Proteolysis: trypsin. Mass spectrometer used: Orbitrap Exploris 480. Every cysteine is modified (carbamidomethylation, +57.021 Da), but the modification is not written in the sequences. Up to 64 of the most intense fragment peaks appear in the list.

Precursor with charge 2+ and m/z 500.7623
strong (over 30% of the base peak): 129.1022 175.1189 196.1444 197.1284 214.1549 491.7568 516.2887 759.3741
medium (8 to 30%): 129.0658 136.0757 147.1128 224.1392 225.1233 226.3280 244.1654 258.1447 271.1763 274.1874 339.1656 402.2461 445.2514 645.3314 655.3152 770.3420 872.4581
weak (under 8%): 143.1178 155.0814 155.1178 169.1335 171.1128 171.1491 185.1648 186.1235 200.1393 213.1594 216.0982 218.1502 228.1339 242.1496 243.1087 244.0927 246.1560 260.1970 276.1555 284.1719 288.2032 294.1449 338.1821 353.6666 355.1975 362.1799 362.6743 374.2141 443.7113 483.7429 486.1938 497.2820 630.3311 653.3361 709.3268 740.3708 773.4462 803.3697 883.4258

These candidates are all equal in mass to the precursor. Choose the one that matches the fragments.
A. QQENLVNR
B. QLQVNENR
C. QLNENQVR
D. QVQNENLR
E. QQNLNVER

Answer: C, QLNENQVR. The b and y ion matches total 2 for A, 4 for B, 8 for C, 6 for D and 2 for E.

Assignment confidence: 99%
Identified fragments: 759.37 -> y6, 175.12 -> y1, 491.76 -> p-H2O++, 516.29 -> y4, 214.15 -> a2, 645.33 -> y5, 224.14 -> b2-H2O, 872.46 -> y7, 225.12 -> b2-NH3, 339.17 -> b3-NH3, 274.19 -> y2, 402.25 -> y3, 244.09 -> int(NE), 242.15 -> b2, 338.18 -> b3-H2O, 709.33 -> b6-H2O, 216.10 -> int(NE-CO), 243.11 -> int(NQ), 486.19 -> int(NENQ)
Looks chimeric with: NLRPGDSQNAAQAR, 3+, precursor 499.92. Ions: 228.13 -> b2, 246.16 -> y2, 374.21 -> y3, 445.25 -> y4, 630.33 -> y6, 653.34 -> b6, 740.37 -> b7